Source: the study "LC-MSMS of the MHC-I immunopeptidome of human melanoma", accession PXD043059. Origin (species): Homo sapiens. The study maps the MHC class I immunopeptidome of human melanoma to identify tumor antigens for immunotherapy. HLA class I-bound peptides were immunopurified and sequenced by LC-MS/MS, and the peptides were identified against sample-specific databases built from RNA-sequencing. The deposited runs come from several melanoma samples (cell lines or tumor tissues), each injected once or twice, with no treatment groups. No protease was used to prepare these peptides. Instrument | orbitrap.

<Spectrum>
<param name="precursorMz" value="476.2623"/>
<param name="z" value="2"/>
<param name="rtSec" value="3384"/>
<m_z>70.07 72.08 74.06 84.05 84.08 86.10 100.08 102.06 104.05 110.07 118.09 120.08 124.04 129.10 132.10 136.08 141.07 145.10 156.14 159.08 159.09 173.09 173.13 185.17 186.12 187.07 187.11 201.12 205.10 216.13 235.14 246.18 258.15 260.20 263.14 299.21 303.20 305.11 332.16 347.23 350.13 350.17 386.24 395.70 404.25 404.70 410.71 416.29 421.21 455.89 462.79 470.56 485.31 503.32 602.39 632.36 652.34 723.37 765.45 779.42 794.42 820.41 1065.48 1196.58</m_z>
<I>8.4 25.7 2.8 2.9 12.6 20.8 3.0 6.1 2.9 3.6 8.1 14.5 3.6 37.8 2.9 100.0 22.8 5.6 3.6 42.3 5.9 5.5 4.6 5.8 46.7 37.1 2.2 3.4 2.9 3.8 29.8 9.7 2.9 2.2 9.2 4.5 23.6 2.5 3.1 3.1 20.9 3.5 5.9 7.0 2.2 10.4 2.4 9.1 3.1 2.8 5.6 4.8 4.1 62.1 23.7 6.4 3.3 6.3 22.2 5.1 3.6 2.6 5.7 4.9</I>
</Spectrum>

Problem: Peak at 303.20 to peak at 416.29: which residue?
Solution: The two peaks differ by 113.09; this matches leucine or isoleucine (L/I), residue mass 113.08.

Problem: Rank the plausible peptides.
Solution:
#1 GEYVSLGKV (confidence 99%)

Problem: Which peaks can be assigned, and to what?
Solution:
* 136.08 = immonium Y
* 503.32 = y5+
* 186.12 = internal-GK
* 159.08 = a2+
* 187.07 = b2+
* 235.14 = internal-YV-CO
* 72.08 = immonium V
* 602.39 = y6+
* 303.20 = y3+
* 765.45 = y7+
* 350.13 = b3+
* 86.10 = immonium L/I
* 84.08 = immonium K-NH3
* 246.18 = y2+
* 263.14 = internal-YV
* 416.29 = y4+
* 118.09 = y1+
* 102.06 = immonium E
* 386.24 = internal-SLGK
* 173.13 = internal-SL-CO
* 299.21 = internal-LGK
* 485.31 = y5-H2O+
* 350.17 = internal-YVS
* 201.12 = internal-SL
* 332.16 = internal-YVS-H2O
* 100.08 = y1-H2O+
* 258.15 = internal-SLG
* 84.05 = immonium E-H2O
* 187.11 = internal-VS